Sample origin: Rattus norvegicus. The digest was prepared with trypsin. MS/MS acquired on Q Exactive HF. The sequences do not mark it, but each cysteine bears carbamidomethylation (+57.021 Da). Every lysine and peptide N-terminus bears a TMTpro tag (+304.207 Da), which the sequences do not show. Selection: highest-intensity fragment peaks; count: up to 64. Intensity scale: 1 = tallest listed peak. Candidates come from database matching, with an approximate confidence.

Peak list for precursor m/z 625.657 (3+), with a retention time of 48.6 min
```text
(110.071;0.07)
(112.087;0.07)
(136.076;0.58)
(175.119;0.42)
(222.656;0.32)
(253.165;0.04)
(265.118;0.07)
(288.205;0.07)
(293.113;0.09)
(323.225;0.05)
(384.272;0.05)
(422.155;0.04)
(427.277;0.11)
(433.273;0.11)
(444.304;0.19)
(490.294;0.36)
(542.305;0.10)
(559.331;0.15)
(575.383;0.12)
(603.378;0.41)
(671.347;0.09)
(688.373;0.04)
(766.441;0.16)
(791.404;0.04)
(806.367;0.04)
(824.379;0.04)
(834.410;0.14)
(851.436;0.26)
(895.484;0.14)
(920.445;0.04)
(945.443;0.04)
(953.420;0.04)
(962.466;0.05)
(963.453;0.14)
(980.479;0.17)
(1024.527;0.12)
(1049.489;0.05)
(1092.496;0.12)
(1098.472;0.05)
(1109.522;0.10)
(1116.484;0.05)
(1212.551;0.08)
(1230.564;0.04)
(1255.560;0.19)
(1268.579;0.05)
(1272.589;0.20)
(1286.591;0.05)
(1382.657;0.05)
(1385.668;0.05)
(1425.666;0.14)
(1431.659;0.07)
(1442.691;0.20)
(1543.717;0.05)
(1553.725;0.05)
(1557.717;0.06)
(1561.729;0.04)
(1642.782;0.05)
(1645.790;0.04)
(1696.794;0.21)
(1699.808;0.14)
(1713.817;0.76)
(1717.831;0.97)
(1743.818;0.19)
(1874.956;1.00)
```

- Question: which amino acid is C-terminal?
  R, that is, arginine.

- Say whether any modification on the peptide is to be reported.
  No, nothing to report.

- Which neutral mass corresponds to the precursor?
  1873.949 Da = 3 × (m/z − 1.00728).

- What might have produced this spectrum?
  QGIYEEYEDIRR
Assignment confidence: very strong

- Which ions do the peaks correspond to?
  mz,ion
112.087,imm. R-17
136.076,imm. Y
175.119,y1
222.656,y3^2
265.118,int. YE-28
293.113,int. YE
422.155,int. YEE
427.277,y3-17
433.273,b1
444.304,y3
490.294,b2
542.305,y4-17
559.331,y4
575.383,a3
603.378,b3
671.347,y5-17
688.373,y5
766.441,b4
834.410,y6-17
851.436,y6
895.484,b5
962.466,y7-18
963.453,y7-17
980.479,y7
1024.527,b6
1092.496,y8-17
1109.522,y8
1255.560,y9-17
1272.589,y9
1385.668,y10
1425.666,y11-17
1431.659,b9
1442.691,y11
1874.956,prec

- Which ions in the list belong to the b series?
  b1, b2, b3, b4, b5, b6 and b9.

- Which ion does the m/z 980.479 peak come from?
  At m/z 980.479 the ion is y7, which denotes the last 7 residues (EYEDIRR), charge 1+.